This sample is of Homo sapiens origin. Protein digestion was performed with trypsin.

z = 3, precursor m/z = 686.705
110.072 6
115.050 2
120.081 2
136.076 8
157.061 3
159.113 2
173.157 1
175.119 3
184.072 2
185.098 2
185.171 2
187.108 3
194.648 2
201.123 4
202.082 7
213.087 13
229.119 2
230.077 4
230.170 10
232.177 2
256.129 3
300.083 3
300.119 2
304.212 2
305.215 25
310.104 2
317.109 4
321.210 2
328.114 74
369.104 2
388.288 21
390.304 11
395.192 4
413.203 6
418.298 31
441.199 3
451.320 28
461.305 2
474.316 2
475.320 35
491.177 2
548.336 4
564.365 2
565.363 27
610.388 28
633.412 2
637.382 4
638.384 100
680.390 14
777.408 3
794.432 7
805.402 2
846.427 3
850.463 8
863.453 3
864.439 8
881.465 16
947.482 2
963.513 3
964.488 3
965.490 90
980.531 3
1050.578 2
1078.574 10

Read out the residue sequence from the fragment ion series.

The neutral mass of the precursor (m/z 686.705, 3+) is 2057.093 Da.

y series from the C-terminal end, starting value H2O + H+ (19.018):
y1 451.320: +432.302 = K(+304.21)
y2 565.363: +114.043 = N
y3 680.390: +115.027 = D
y4 794.432: +114.042 = N
y5 881.465: +87.033 = S
y6 980.531: +99.066 = V
Interval from the last y ion to the full peptide (MH+): 1077.57 = a stretch that the mass alone does not identify

b ions read from the N-terminal end; the starting point is a proton (1.007):
b1 418.298: +417.291 = L/I with the terminal +304.21
b2 475.320: +57.022 = G
b3 638.384: +163.064 = Y
b5 850.463: +212.079 = possibly D + P
b6 965.490: +115.027 = D
b7 1078.574: +113.084 = L/I

Reading, N- to C-terminus: [TMTpro]-LGY[212.079 Da]DLVSNDNK[TMTpro] (unresolved stretches are given as masses). Each L may be isoleucine.

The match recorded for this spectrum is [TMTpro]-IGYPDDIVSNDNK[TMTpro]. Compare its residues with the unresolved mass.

212.079 = PD (calculated 212.080)
Its calculated mass is 2057.093 Da, and the precursor gives 2057.093.

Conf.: 99%
Annotation:
- Y immonium, 136.076
- internal-VS-CO, 159.113
- internal-SN-H2O, 184.072
- internal-VS, 187.108
- internal-DI-CO, 201.123
- internal-SN, 202.082
- internal-PD, 213.087
- internal-DI, 229.119
- internal-ND, 230.077
- intact tag, 305.215
- internal-SND, 317.109
- internal-PDD, 328.114
- a1, 390.304
- b1, 418.298
- internal-PDDI, 441.199
- y1, 451.320
- b2, 475.320
- internal-YPDD, 491.177
- y2-NH3, 548.336
- y2, 565.363
- a3, 610.388
- b3, 638.384
- y3, 680.390
- y4-NH3, 777.408
- y4, 794.432
- b5, 850.463
- y5-H2O, 863.453
- y5-NH3, 864.439
- y5, 881.465
- b6-H2O, 947.482
- y6-NH3, 963.513
- b6, 965.490
- y6, 980.531
- a7, 1050.578
- b7, 1078.574